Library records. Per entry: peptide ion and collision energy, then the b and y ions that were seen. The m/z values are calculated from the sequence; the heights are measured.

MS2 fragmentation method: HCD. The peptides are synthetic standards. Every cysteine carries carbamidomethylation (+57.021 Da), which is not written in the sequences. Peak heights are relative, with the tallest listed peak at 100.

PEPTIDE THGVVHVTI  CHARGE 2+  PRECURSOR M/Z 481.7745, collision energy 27
831.4471(1) "b(8)", 730.3995(23) "b(7)", 724.4352(35) "y(7)", 667.4138(1) "y(6)", 631.3311(51) "b(6)", 568.3453(3) "y(5)",
494.2722(20) "b(5)", 469.2769(10) "y(4)", 431.2507(22) "y(8)++", 416.2272(58) "b(8)++", 395.2037(9) "b(4)", 365.7034(55) "b(7)++",
332.2180(4) "y(3)", 316.1692(100) "b(6)++", 296.1353(7) "b(3)", 239.1139(64) "b(2)", 233.1496(46) "y(2)", 132.1019(9) "y(1)"

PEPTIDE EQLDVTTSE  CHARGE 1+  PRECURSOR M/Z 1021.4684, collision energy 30
686.3356(19) "b(6)", 585.2878(41) "b(5)", 486.2195(69) "b(4)", 371.1925(28) "b(3)", 336.1401(14) "y(3)", 258.1085(100) "b(2)",
235.0925(28) "y(2)"

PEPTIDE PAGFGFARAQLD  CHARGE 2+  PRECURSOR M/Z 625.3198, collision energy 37
1152.5796(81) "y(11)", 1081.5425(100) "y(10)", 1024.5210(24) "y(9)", 1003.5108(7) "b(10)", 877.4526(82) "y(8)", 875.4523(3) "b(9)",
820.4312(19) "y(7)", 804.4152(3) "b(8)", 673.3628(22) "y(6)", 648.3140(1) "b(7)", 602.3256(8) "y(5)", 577.2769(2) "b(6)",
502.2591(7) "b(10)++", 438.2298(2) "b(9)++", 430.2085(3) "b(5)", 402.7112(2) "b(8)++", 373.1870(6) "b(4)", 247.1288(7) "y(2)",
226.1186(86) "b(3)", 169.0972(86) "b(2)", 134.0448(4) "y(1)"

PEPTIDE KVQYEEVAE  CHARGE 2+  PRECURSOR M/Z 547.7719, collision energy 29
966.4415(3) "y(8)", 947.4833(30) "b(8)", 876.4462(73) "b(7)", 777.3777(62) "b(6)", 648.3351(11) "b(5)", 519.2925(5) "b(4)",
447.2086(2) "y(4)", 438.7267(3) "b(7)++", 389.1925(7) "b(6)++", 356.2292(11) "b(3)", 324.6712(2) "b(5)++", 318.1660(3) "y(3)",
228.1707(2) "b(2)", 219.0975(90) "y(2)", 148.0604(100) "y(1)"